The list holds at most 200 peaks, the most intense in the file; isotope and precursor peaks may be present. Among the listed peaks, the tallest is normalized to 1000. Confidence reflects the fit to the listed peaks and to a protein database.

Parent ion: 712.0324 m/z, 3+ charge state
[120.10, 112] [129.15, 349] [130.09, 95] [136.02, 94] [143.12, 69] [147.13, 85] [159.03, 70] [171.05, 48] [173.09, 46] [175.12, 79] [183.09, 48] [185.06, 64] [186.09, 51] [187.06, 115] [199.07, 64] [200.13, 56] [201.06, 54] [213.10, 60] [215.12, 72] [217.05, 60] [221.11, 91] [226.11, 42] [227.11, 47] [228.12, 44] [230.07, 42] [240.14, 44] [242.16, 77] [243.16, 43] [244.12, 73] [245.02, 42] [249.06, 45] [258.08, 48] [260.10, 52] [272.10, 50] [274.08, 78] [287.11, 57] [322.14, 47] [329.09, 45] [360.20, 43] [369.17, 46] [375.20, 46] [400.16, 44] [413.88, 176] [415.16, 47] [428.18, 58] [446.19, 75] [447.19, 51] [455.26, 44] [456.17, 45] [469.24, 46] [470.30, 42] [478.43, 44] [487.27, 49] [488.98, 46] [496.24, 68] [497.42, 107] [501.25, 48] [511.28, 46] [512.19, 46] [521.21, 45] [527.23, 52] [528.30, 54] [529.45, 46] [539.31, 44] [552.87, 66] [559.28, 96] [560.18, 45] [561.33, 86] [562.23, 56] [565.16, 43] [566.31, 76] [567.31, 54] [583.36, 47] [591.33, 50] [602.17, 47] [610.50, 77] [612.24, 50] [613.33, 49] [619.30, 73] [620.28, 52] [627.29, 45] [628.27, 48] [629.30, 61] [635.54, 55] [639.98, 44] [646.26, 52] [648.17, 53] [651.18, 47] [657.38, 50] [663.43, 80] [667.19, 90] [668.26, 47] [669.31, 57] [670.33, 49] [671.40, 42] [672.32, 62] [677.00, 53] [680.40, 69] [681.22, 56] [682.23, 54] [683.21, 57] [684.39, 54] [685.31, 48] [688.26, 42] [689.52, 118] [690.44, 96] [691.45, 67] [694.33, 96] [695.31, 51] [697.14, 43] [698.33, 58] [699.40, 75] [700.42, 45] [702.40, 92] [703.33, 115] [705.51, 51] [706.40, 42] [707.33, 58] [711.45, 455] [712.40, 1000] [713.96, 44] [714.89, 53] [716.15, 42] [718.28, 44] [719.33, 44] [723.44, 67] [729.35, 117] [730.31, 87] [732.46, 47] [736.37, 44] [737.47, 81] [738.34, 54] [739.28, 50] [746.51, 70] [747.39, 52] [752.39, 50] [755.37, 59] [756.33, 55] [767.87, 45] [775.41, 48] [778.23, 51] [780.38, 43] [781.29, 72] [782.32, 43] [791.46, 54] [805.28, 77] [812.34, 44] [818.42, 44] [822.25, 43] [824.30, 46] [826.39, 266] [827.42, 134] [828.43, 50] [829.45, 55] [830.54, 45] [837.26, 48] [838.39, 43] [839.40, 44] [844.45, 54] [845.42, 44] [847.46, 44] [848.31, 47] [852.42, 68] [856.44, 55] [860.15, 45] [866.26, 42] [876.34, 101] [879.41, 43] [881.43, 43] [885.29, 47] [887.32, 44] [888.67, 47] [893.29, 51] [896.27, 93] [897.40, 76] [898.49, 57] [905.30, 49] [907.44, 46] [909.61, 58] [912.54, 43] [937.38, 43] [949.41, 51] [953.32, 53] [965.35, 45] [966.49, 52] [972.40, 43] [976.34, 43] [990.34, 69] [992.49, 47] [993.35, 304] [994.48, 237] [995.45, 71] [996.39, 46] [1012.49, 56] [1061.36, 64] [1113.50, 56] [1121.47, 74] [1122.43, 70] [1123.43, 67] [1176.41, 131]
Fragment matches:
  175.12 y1+ +R
  375.20 y3+ +SL
  446.19 y4+ +A
  559.28 y5+ +I
  672.32 y6+ +I
  729.35 y7+ +G
  826.39 y8+ +P
  413.88 y8++
  1012.49 y10+ +DA
  1113.50 y11+ +T
  159.03 b1+ +[Carbamidomethyl]-T
  287.11 b2+ +K
  400.16 b3+ +L
  487.27 b4+ +S
  778.23 b7+ +SM[Oxidation]G
  893.29 b8+ +D
  619.30 b11++ +QTD
  703.33 b13++ +AP
  560.18 y5+ isotope
  827.42 y8+ isotope
Putative peptide: [Carbamidomethyl]-TKLSSM[Oxidation]GDQTDAPGIIASLR
Conf.: fair, 80%
Other candidates: another sequence or form, speculative, 20%

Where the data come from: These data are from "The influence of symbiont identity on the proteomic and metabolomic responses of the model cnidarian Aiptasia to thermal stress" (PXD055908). Organism: Exaiptasia diaphana. Proteolysis: trypsin. MS instrument: Orbitrap Fusion Lumos | fragmentation: HCD. Fragment masses are of low resolution, good to about 0.5 m/z.